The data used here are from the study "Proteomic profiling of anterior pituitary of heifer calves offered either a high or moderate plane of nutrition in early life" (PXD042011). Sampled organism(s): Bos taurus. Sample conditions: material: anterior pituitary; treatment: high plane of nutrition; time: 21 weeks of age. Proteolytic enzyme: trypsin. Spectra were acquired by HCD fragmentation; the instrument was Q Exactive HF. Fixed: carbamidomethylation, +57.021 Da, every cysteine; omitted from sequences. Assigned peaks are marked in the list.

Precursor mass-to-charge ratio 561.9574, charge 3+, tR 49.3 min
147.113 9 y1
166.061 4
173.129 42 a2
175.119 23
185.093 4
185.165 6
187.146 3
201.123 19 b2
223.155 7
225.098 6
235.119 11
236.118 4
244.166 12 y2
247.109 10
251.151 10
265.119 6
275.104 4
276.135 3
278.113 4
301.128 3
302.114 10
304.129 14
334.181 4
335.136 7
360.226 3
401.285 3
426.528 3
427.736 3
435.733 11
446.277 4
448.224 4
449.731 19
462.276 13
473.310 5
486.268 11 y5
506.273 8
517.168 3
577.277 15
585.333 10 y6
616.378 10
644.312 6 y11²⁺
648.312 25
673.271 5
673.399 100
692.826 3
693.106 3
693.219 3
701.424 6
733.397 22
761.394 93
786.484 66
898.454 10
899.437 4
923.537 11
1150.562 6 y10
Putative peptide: SLVPHYCELVGANPK
Conf.: 99%
Not ruled out: none
Modified residues: only the fixed ones
Monoisotopic mass: 1682.8450 Da
Error: +3.2 ppm
Cleavages seen: 7 of 14
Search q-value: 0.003
Protein: N-terminal kinase-like protein (SCYL1, A6QLH6)
Organism: Bos taurus
Stretches of unproven order: S1-L2, V3-P4, Y6-L9, G11-N13
Likely also present: RYQEALHLGSQLLR (3+, m/z 561.98): y1 175.119, y3 401.285, b4 577.277, y5 616.378, b5 648.312, y6 673.399, b6 761.394, y7 786.484, b7 898.454, y8 923.537